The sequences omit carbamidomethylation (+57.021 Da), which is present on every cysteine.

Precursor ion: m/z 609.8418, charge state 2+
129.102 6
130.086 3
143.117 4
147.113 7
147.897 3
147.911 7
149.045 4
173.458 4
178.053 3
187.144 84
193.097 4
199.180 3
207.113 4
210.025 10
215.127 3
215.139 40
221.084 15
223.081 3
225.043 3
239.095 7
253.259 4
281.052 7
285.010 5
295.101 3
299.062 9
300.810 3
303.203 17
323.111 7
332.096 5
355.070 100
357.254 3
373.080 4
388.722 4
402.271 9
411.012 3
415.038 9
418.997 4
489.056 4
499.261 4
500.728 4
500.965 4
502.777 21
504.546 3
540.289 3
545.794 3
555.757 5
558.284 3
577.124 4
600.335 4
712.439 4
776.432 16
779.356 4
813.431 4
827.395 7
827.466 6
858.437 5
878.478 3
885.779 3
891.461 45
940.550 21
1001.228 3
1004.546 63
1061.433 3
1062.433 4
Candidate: TLLDNM[Oxidation]IVGVK, near certain
Chemical formula: C53H95N13O17S | Backbone bonds with an ion: 6 of 10 | Source protein: Large ribosomal subunit protein uL6 (rplF, Q3ZZN4) | Protein's organism: Dehalococcoides mccartyi | Measured neutral mass: 1217.669 Da | Residues whose order the peaks leave open: T1-L2, N5-I7, G9-V10
Labelled peaks: 129.10 is y1-H2O; 130.09 is y1-NH3; 147.11 is y1; 187.14 is a2; 215.14 is b2; 303.20 is y3; 388.72 is y7++; 402.27 is y4; 502.78 is y9++; 712.44 is y7-CH4SO; 776.43 is y7; 827.47 is y8-CH4SO; 891.46 is y8; 940.55 is y9-CH4SO; 1004.55 is y9

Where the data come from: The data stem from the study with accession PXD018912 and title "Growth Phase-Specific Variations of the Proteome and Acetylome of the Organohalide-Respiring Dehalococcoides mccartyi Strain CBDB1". Source species: Dehalococcoides mccartyi CBDB1. Conditions of this sample: strain: CBDB1; material: cells; medium: carbonate-buffered synthetic medium with acetate, hydrogen and 1,2,3-trichlorobenzene. Protein digestion was performed with trypsin.